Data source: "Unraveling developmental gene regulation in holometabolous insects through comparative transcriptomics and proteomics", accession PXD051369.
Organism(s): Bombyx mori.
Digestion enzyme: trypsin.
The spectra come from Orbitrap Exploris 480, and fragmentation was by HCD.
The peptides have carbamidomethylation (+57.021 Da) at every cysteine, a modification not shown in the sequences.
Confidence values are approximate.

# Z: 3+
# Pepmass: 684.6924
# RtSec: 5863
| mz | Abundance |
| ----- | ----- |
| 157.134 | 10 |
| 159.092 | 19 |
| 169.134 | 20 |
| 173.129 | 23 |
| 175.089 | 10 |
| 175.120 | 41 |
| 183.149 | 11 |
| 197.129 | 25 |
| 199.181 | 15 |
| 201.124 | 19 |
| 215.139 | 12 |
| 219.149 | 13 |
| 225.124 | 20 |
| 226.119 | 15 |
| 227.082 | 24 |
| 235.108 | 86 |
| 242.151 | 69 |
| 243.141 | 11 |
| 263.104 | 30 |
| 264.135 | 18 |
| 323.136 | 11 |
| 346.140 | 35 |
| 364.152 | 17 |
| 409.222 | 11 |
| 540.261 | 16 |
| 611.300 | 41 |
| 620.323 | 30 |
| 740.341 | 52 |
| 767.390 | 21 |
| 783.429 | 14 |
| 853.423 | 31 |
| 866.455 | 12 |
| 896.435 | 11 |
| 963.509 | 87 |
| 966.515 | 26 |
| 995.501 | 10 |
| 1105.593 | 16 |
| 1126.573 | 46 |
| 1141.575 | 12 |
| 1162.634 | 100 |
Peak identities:
- internal PV-CO, 169.134
- internal TV-CO, 173.129
- y1, 175.120
- internal PV, 197.129
- internal TV, 201.124
- a2, 235.108
- b2, 263.104
- b3-H2O, 346.140
- b3, 364.152
- y3, 409.222
- y4, 540.261
- y5, 611.300
- y6, 740.341
- y7, 853.423
- y8, 966.515
- y10, 1162.634
Putative peptide: DFTVANNKPVLIEAMAYR (secure, 99%)
PTMs: none; Precursor error: +2.1 ppm; Explained intensity: 53%; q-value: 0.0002; Measured neutral mass: 2051.055 Da; Order taken from the database: D1-F2, V4-K8, P9-V10, A16-Y17